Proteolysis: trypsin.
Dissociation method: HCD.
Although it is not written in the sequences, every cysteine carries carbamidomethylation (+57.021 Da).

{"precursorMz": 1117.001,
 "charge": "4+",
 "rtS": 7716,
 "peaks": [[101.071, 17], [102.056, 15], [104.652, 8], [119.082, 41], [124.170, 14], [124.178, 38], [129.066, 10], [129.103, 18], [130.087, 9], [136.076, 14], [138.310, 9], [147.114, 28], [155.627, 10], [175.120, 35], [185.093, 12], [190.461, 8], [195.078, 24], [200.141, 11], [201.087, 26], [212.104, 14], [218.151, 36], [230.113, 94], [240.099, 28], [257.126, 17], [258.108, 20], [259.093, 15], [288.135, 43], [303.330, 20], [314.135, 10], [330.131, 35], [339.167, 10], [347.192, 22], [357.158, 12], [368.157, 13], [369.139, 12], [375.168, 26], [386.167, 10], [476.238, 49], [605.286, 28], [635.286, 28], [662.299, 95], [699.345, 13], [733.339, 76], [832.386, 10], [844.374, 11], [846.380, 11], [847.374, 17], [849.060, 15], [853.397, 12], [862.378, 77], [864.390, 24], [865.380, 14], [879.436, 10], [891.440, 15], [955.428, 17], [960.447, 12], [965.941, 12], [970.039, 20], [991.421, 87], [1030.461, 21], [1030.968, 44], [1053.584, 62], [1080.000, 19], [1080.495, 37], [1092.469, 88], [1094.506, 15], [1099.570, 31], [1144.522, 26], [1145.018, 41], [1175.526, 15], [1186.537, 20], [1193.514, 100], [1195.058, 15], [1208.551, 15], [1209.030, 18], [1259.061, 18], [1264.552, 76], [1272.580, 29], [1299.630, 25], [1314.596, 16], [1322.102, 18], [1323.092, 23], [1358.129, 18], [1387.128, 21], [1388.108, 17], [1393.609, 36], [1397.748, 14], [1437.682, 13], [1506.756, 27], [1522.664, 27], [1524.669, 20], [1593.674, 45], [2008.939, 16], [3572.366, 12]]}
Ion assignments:
- 147.114: y1 +K
- 218.151: y2 +A
- 347.192: y3 +E
- 476.238: y4 +E
- 605.286: y5 +E
- 662.299: y6 +G
- 733.339: y7 +A
- 862.378: y8 +E
- 991.421: y9 +E
- 1092.469: y10 +T
- 1193.514: y11 +T
- 1264.552: y12 +A
- 1393.609: y13 +E
- 1522.664: y14 +E
- 1593.674: y15 +A
- 230.113: b2 +TQ
- 864.390: b7
- 1080.495: b17^2
- 1145.018: b18^2 +E
- 1259.061: b20^2 +VE
- 1323.092: b21^2 +Q
- 1387.128: b22^2 +Q
- 129.103: y1-18
- 130.087: y1-17
- 200.141: y2-18
- 844.374: y8-18
- 1175.526: y11-18
- 965.941: y18-18^2
- 1030.461: y19-18^2
- 1080.000: y20-18^2
- 1144.522: y21-18^2
- 1209.030: y22-18^2
- 212.104: b2-18
- 699.345: b6-18
- 846.380: b7-18
- 847.374: b7-17
- 1314.596: b21-17^2
- 129.066: int(AG)
- 201.087: int(AE)
- 240.099: int(EQ-18)
- 257.126: int(QQ)
- 258.108: int(EQ)
- 259.093: int(EE)
- 288.135: int(PW[+3.9949])
- 330.131: int(AEE)
- 357.158: int(PW[+3.9949]S-18)
- 368.157: int(EQQ-18)
- 375.168: int(PW[+3.9949]S)
- 386.167: int(EQQ)
- 635.286: int(PW[+3.9949]SIM[+15.9949])
- 101.071: imm Q
- 102.056: imm E
- 136.076: imm Y
- 1030.968: y19-18^2 iso1
Suggested sequence: TQPW[+3.9949]SIM[+15.9949]PDLYFYRDPEEVEQQVAEEATTEEAGEEEAK [80%] / something unlisted [20%]
Neutral mass: 4463.975 Da